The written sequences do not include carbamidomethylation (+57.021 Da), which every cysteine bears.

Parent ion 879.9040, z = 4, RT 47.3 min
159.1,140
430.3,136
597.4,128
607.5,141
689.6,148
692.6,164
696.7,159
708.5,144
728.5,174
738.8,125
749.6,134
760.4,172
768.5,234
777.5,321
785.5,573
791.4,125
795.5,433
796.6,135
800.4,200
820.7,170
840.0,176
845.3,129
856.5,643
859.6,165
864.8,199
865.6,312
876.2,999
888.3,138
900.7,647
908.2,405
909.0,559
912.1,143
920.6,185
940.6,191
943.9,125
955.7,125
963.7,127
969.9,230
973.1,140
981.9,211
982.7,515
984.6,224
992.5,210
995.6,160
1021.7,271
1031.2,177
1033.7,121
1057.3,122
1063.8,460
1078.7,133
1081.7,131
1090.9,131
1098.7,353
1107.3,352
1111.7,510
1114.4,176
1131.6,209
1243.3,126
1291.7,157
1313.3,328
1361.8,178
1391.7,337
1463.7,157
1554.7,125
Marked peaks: y6 768.5, y8 995.6, y12++ 692.6, y14++ 800.4, y15++ 864.8, y16++ 900.7, y17++ 981.9, y18++ 1063.8, y19++ 1098.7, y23++ 1313.3, y24++ 1361.8, y24+++ 908.2, b5 607.5, b6 708.5, b7 795.5, b13 1391.7, b13++ 696.7, b14 1554.7, b15++ 859.6, y17-H2O++ 973.1, b7-H2O 777.5, b7 isotope 796.6
First choice: HLENITSPPDSEAYYAETDSDADNIAQEKHR - firm
PTMs: none; Calculated monoisotopic mass: 3515.5713 Da; Explained intensity: 36%; Bond coverage: 13 of 30; Organism: Pogona vitticeps; Measured neutral mass: 3515.587 Da

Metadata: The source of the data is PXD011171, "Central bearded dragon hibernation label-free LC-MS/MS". Source organism: Pogona vitticeps. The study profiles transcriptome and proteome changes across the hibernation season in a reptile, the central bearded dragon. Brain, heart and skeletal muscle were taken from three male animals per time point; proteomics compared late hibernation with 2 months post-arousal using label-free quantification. The digest was prepared with trypsin. Tandem mass spectra were obtained on Orbitrap Fusion Lumos. Fragment m/z values are accurate only to about 0.5.